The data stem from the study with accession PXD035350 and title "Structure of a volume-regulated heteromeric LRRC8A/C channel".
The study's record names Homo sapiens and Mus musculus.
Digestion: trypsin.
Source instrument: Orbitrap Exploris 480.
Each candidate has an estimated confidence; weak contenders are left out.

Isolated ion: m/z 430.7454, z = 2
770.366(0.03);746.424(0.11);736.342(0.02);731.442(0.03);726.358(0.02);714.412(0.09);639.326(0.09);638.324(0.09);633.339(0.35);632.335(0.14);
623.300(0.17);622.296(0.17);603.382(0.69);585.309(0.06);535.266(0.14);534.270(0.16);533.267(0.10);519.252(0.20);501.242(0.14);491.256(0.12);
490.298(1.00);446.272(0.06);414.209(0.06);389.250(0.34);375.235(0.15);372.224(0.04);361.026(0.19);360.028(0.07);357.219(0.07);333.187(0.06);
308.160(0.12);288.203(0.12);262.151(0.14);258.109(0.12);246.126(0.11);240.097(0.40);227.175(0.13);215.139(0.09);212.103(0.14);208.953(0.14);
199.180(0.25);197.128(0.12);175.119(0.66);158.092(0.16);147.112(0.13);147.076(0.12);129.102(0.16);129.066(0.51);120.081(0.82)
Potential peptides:
  EQITTLR [0.99]
Modified residues: none | Cleavages seen: 6 of 6 | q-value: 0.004 | Observed mass: 859.476 Da
Marked peaks: 175.12 y1, 288.20 y2, 389.25 y3, 490.30 y4, 603.38 y5, 731.44 y6, 258.11 b2, 158.09 y1-NH3, 372.22 y3-NH3, 714.41 y6-NH3, 357.22 y6-H2O 2+, 240.10 b2-H2O
Further peaks fit a co-eluting peptide: RSTSSFSC[+57.0215]LSR, charge 3, m/z 429.87; its peaks: 262.15 y2, 375.24 y3, 519.25 b5, 535.27 y4, 622.30 y5